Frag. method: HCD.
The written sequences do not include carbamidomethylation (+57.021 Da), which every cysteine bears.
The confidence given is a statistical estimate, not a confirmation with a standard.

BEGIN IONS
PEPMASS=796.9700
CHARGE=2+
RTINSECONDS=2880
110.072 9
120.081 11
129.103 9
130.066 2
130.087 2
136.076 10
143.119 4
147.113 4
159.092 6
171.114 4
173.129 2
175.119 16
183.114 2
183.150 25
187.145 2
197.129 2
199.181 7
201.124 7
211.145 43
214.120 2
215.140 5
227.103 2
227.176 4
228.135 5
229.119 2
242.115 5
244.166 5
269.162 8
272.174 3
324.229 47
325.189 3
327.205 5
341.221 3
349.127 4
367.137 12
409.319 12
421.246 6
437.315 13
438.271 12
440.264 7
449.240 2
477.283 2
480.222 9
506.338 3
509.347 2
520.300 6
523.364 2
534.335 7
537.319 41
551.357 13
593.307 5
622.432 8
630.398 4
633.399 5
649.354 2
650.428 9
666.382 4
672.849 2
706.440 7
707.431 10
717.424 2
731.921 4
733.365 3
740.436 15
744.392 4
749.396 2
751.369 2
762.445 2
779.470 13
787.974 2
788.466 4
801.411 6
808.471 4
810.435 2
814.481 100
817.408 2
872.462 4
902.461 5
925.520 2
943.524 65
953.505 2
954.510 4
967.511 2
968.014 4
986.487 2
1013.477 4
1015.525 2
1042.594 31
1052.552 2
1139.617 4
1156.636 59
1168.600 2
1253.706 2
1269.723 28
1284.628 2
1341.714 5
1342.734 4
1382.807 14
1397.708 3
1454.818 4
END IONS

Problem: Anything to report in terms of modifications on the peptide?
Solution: The answer is no.

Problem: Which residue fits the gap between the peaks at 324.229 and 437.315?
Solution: The residue mass of leucine or isoleucine (L/I) is 113.084, which matches the gap of 113.086.

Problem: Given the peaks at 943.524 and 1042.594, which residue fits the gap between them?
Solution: The match is valine (V): gap 99.070, residue mass 99.068.

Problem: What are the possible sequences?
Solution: LPLLNVEPSGATLIR
Confidence: 99%

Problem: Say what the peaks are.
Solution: {"814.481": "y8", "943.524": "y9", "1156.636": "y11", "324.229": "b3", "211.145": "b2", "1042.594": "y10", "1269.723": "y12", "183.150": "a2", "175.119": "y1", "740.436": "y14^2+", "1382.807": "y13", "779.470": "b7", "551.357": "b5", "437.315": "b4", "409.319": "a4", "438.271": "internal-PLLN", "650.428": "b6", "622.432": "a6", "201.124": "internal-VE-28", "199.181": "internal-LL-28", "534.335": "b5-17", "633.399": "b6-17", "228.135": "internal-LN", "215.140": "internal-TL", "327.205": "internal-LNV", "242.115": "internal-PSG", "666.382": "internal-PLLNVE", "788.466": "parent-17^2+", "731.921": "y14-17^2+", "1139.617": "y11-17", "227.176": "internal-LL", "630.398": "y6", "341.221": "internal-LLN", "197.129": "internal-TL-18", "229.119": "internal-VE", "214.120": "internal-NV", "925.520": "y9-18", "523.364": "a5", "717.424": "y7", "227.103": "internal-EP", "787.974": "parent-18^2+", "187.145": "internal-TL-28", "762.445": "b7-17"}